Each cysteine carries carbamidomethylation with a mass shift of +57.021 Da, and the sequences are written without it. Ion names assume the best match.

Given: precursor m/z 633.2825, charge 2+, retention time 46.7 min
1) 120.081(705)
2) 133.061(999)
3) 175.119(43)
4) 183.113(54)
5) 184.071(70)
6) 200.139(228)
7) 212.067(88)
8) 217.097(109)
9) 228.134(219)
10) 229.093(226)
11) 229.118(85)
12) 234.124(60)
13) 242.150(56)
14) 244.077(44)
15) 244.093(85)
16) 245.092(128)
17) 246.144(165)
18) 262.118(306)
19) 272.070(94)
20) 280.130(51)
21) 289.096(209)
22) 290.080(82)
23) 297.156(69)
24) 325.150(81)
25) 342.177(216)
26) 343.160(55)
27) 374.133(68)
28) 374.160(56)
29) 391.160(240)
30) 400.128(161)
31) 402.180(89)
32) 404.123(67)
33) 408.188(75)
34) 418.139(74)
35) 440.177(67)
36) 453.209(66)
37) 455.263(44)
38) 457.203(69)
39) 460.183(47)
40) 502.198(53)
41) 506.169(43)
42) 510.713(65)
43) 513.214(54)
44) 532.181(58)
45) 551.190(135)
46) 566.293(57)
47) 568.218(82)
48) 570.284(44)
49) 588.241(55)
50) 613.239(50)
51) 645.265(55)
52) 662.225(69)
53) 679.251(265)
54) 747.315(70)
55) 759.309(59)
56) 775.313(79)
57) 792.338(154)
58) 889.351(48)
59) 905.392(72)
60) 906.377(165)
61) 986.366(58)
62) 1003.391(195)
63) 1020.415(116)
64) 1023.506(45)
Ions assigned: 133.061 y1+; 246.144 y2+; 262.118 b2+; 391.160 b3+; 551.190 b4+; 679.251 b5+; 792.338 b6+; 906.377 b7+; 1020.415 b8+; 228.134 y2-H2O+; 229.118 y2-NH3+; 342.177 y3-H2O+; 343.160 y3-NH3+; 457.203 y4-NH3+; 570.284 y5-NH3+; 245.092 b2-NH3+; 374.133 b3-NH3+; 662.225 b5-NH3+; 775.313 b6-NH3+; 889.351 b7-NH3+; 1003.391 b8-NH3+; 234.124 a2+; 229.093 int NN; 242.150 int QL; 244.093 int NE; 272.070 int EC-H2O; 289.096 int CQ; 290.080 int EC; 400.128 int ECQ-H2O; 402.180 int CQL; 404.123 int NEC; 418.139 int ECQ; 455.263 int LNNL; 532.181 int NECQ; 120.081 F immonium
Peptide: FNECQLNNLN, probability 0.99
Elemental formula: C52H80N16O19S
Mass error: -0.1 ppm
Explained intensity: 75%
Bond coverage: 8 of 9

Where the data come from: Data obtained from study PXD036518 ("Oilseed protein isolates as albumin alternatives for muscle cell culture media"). Sample details: organism: Glycine max; material: soybean protein isolate; extract: alkaline extraction, acid precipitation, soluble at pH 7.2, ultrafiltration 3 kDa. Digested with trypsin. Data were collected with HCD fragmentation on Orbitrap Exploris 480.